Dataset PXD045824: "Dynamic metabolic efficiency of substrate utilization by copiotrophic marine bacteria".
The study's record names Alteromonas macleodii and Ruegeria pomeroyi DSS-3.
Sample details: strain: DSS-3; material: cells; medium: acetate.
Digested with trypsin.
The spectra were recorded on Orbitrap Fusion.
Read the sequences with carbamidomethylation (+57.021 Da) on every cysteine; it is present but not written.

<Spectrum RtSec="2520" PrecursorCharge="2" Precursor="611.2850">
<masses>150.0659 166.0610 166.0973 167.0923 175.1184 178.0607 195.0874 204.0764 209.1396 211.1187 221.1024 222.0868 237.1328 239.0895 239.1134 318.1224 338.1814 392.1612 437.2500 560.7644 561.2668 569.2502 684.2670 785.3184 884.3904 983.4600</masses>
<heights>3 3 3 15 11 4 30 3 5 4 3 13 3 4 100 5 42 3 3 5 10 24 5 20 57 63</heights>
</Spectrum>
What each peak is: y1 +R = 175.1184; y4 +AYC = 569.2502; y6 +TD = 785.3184; y7 +V = 884.3904; y8 +V = 983.4600; y9^2 +H = 560.7644; b2 +TH = 239.1134; b3 +V = 338.1814; b4 +V = 437.2500; y2-NH3 = 318.1224; b2-H2O = 221.1024; a2 = 211.1187; int. HV-CO = 209.1396; int. HV = 237.1328
Likeliest peptide: THVVTDAYCR
Certainty: 0.99
Lower-ranked matches: none
Precursor mass error: -4.4 ppm | Cleavages seen: 6 of 9 | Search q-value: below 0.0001 | Protein match: Dihydrolipoyl dehydrogenase (SPO2222, Q5LRA7) | Position in protein: 290-299 | Species: Ruegeria pomeroyi | Measured neutral mass: 1220.555 Da | Stretches of unproven order: T5-D6, A7-C9